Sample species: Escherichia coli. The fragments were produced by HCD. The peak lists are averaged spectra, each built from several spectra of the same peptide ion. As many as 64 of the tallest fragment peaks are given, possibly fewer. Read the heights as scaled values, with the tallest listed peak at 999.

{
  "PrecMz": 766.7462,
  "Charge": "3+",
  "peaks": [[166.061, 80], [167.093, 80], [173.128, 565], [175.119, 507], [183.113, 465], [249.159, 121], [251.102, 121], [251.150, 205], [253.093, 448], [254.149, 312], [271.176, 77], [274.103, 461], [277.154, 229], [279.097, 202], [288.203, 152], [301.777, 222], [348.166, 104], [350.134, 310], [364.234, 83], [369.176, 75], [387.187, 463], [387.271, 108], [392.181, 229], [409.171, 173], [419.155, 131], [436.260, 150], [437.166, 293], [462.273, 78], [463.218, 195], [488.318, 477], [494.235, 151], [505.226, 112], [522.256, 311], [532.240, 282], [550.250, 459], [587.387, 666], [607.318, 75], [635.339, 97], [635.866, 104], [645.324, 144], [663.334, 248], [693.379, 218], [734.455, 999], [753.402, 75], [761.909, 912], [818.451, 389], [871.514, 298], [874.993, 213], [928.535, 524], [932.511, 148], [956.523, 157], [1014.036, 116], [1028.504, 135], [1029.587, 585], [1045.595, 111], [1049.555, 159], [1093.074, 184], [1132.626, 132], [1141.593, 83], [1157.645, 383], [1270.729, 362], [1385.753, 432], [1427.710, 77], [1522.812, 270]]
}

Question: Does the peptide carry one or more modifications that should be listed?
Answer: Modifications to report: none.

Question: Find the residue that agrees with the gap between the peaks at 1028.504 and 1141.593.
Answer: A residue mass of 113.084, that of leucine or isoleucine (L/I), matches the observed gap of 113.089.

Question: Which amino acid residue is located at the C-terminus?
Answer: R (arginine).

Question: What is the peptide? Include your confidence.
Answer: LSADYLIHDLQTGHFVTVLR (confident)

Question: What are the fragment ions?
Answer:
ion	m/z
a2	173.13
y1	175.12
b2-H2O	183.11
internal YL-CO	249.16
internal DY-CO	251.10
internal IH	251.15
internal HD	253.09
b3-H2O	254.15
y2-NH3	271.18
internal SAD	274.10
internal YL	277.15
internal DY	279.10
y2	288.20
internal ADY	350.13
internal LIH	364.23
b4-H2O	369.18
b4	387.19
y3	387.27
internal DYL	392.18
y7(2+)	436.26
internal SADY	437.17
internal ADYL	463.22
y4	488.32
internal HDLQ	494.24
a5	522.26
b5-H2O	532.24
b5	550.25
y5	587.39
a6	635.34
y11(2+)	635.87
b6-H2O	645.32
b6	663.33
y12(2+)	693.38
y6	734.46
y13-NH3(2+)	753.40
y13(2+)	761.91
y14(2+)	818.45
y7	871.51
y15(2+)	874.99
y8	928.54
y16(2+)	956.52
y17(2+)	1014.04
b9	1028.50
y9	1029.59
y18(2+)	1049.56
y19(2+)	1093.07
b10	1141.59
y10	1157.65
y11	1270.73
y12	1385.75
b13	1427.71
y13	1522.81